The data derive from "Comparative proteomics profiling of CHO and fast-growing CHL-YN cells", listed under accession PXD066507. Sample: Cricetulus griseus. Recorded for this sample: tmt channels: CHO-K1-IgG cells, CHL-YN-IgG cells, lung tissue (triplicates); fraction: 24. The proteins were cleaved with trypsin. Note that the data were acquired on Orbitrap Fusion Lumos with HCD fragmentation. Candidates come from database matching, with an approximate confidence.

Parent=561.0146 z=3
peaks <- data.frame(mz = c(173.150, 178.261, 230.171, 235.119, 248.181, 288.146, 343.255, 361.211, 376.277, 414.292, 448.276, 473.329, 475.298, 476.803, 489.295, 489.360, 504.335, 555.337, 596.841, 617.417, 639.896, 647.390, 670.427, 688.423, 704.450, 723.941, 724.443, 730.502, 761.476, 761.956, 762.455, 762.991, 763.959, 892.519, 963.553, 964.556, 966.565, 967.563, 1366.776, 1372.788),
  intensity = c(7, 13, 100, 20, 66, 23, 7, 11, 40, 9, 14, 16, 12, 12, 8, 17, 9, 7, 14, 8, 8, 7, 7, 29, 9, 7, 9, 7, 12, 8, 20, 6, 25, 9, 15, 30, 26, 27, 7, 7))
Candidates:
* [TMT6plex]-K[TMT6plex]FNESQIK[TMT6plex]	99%
PTMs: a TMT 6/10/11-plex tag on the N-terminus, a TMT 6/10/11-plex tag on K1 and a TMT 6/10/11-plex tag on K8
Calculated monoisotopic mass: 1680.0179 Da
Matched intensity: 30%
Bonds covered: 4 of 7
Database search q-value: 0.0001
Observed mass: 1680.022 Da
Annotation: tag ion 230.17, y1 376.28, y2 489.36, b6(2+) 596.84, y4 704.45, y3 617.42, b4(2+) 489.30, parent-17(3+) 555.34